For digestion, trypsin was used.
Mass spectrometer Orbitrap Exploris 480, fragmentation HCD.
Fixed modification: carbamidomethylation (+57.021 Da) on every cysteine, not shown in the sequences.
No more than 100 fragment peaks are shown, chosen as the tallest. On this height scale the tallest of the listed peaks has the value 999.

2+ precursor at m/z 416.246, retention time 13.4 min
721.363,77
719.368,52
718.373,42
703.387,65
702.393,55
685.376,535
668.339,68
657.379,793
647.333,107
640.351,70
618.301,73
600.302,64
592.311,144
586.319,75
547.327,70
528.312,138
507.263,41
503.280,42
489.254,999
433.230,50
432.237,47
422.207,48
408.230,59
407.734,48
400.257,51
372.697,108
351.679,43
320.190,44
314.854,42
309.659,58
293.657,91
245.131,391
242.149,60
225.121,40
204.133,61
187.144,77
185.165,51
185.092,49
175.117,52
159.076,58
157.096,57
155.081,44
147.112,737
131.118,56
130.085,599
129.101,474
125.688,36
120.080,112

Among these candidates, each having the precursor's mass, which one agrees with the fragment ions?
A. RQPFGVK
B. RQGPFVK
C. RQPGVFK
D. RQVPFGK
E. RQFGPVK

E, which is RQFGPVK.

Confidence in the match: 90%
Labelled peaks:
120.08  F immonium
129.10  y1-H2O
130.09  y1-NH3
147.11  y1
155.08  internal GP
245.13  b4++
293.66  b5++
400.26  y4
407.73  parent-NH3++
432.24  b3
489.25  b4
547.33  y5
657.38  a6
668.34  b6-NH3
685.38  b6